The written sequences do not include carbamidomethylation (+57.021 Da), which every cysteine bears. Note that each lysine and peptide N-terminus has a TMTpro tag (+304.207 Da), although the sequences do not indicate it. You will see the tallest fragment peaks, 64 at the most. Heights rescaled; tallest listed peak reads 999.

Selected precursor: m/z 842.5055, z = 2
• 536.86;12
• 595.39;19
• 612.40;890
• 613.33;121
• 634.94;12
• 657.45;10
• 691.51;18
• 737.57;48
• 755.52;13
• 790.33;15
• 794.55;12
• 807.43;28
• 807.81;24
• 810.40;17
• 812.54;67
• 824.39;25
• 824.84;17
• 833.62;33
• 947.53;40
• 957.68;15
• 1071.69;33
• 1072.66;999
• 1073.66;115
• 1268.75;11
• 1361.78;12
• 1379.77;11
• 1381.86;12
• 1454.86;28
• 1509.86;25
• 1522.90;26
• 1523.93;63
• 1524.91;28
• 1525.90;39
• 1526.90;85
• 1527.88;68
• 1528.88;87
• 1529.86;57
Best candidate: KGYDPVLGAR (99%)
Formula: C64[13C]14H128N16[15N]4O20
Precursor error: -0.0 ppm
Share of listed intensity explained: 74%
Bond coverage: 7 of 9
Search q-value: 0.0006
Observed mass: 1682.996 Da
Residues the ladder does not order: P5-V6, G8-A9
Labelled peaks:
- y6, 612.40
- y9 +GYD, 947.53
- b1 +K, 737.57
- b2 +G, 794.55
- b3 +Y, 957.68
- b4 +D, 1072.66
- b6 +PV, 1268.75
- b7 +L, 1381.86
- b9 +GA, 1509.86
- p-H2O^2+, 833.62
- y6 isotope, 613.33
- b4 isotope, 1073.66

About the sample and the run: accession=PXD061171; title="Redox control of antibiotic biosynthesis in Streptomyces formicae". The sample material stems from Streptomyces formicae. Sample conditions: material: whole-cell biomass; medium: SFM agar; time: 5 days growth. The digesting enzyme was trypsin. Spectra from Orbitrap Eclipse, fragmentation method CID. Low-resolution MS/MS; allow 0.5 m/z on fragment masses.